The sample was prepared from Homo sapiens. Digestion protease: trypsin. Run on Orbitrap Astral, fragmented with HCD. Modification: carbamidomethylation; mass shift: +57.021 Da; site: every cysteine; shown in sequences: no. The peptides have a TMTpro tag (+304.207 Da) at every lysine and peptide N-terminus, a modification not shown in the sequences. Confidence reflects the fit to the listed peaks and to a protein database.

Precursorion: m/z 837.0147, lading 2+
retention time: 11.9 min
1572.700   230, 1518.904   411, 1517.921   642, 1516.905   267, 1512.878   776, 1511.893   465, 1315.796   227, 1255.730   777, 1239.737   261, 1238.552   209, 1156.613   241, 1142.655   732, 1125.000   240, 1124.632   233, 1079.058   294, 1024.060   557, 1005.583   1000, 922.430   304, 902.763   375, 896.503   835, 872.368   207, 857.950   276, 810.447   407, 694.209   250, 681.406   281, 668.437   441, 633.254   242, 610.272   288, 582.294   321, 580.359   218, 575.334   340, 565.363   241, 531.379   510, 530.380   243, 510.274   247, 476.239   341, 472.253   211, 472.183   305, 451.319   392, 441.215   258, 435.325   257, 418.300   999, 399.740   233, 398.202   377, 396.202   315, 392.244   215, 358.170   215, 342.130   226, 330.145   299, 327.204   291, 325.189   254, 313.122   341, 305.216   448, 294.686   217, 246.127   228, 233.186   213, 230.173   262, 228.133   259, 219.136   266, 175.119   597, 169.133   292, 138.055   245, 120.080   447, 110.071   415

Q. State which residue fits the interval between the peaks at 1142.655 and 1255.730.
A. The spacing comes out at 113.075. That corresponds to leucine or isoleucine (L/I), residue mass 113.084.

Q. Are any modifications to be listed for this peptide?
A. The answer is no.

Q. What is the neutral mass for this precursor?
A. 1672.015 Da, i.e. (m/z − 1.00728) × 2.

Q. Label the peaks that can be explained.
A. y_1 175.119, y_5 681.406, y_8 1005.583, y_9 1142.655, y_10 1255.730, b_1 418.300, b_2 531.379, b_3 668.437, int. PVQ 325.189, int. PVQF 472.253, imm. H 110.071, imm. F 120.080, cleaved tag 305.216

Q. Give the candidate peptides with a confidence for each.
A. {"LIHPVQFVFLR": "98%"}